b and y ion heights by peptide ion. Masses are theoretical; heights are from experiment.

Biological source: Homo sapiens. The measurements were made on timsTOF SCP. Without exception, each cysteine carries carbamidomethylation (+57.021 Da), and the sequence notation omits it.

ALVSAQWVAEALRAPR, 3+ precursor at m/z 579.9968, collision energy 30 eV
442.259 136 = y8++
491.793 645 = y9++
584.833 1000 = y10++
648.862 414 = y11++
684.381 609 = y12++
727.897 627 = y13++
777.431 396 = y14++
833.973 722 = y15++

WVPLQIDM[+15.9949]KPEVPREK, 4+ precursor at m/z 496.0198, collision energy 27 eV
427.740 871 = y7++
496.292 1000 = b4
529.309 463 = y4
565.305 667 = y9++
622.819 586 = y10++
628.378 228 = y5
679.361 944 = y11++
743.390 852 = y12++
757.420 494 = y6
799.932 771 = y13++
854.473 611 = y7

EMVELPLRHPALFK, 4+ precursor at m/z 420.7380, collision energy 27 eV
288.181 483 = y5++
294.181 1000 = y2
434.761 654 = y7++
478.302 616 = y4
491.303 427 = y8++
539.830 749 = y9++
575.355 398 = y5
596.372 853 = y10++
660.893 507 = y11++
712.414 123 = y6
767.416 313 = b13++

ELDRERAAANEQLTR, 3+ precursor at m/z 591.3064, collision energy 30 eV
276.167 332 = y2
389.251 210 = y3
400.206 369 = b6++
517.309 453 = y4
563.784 500 = b10++
565.307 827 = y10++
628.305 542 = b11++
629.829 393 = y11++
643.305 458 = b5
748.876 1000 = b13++
760.395 752 = y6
765.393 308 = y13++
799.400 406 = b14++
799.406 323 = b6
831.432 313 = y7
902.469 486 = y8

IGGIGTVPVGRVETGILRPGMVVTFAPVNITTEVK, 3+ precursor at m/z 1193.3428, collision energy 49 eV
375.224 520 = y3
476.271 1000 = y4
690.403 853 = y6
888.528 892 = b18++
1000.567 657 = y9
1071.604 88 = y10
1121.635 627 = y21++
1289.730 88 = b26++

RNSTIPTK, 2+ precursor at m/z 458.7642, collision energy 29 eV
248.160 94 = y2
271.151 42 = b2
345.213 303 = y3
358.183 73 = b3
458.297 97 = y4
459.231 383 = b4
572.315 1000 = b5
646.377 58 = y6
669.368 26 = b6
760.420 85 = y7
770.416 158 = b7

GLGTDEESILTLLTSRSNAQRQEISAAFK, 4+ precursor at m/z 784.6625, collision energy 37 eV
228.134 1000 = b3
294.181 594 = y2
329.182 587 = b4
365.218 602 = y3
444.209 175 = b5
573.251 434 = b6
702.294 343 = b7
765.414 657 = y7
789.326 371 = b8
887.465 629 = b17++
897.466 566 = y16++
902.410 70 = b9
954.008 686 = y17++
1061.074 581 = y19++
1117.616 378 = y20++

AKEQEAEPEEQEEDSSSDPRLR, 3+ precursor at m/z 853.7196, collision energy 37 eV
271.182 1000 = y4++
541.357 676 = y4
586.283 603 = b5
657.320 323 = b6
743.416 427 = y6
786.363 441 = b7
887.398 632 = y15++
1115.988 427 = y19++

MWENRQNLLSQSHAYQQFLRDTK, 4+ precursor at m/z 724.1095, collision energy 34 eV
318.127 535 = b2
480.211 631 = b7++
519.289 895 = y4
536.753 1000 = b8++
632.373 482 = y5
717.314 438 = b5
845.372 421 = b6
854.924 290 = y14++
907.500 447 = y7